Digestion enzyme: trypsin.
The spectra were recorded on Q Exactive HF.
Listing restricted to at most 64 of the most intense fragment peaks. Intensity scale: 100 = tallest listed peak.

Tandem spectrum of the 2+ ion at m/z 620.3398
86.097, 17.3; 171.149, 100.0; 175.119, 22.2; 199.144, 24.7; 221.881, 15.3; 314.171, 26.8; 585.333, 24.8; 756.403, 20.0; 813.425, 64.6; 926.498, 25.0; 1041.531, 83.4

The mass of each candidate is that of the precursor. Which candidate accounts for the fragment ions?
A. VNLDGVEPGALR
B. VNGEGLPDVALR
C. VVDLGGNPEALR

Candidate C. Matches (b and y ions) = 1 for A, 1 for B and 8 for C.

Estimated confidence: 0.99
Annotation:
- immonium L/I, 86.10
- a_2, 171.15
- y_1, 175.12
- b_2, 199.14
- b_3, 314.17
- y_5, 585.33
- y_7, 756.40
- y_8, 813.43
- y_9, 926.50
- y_10, 1041.53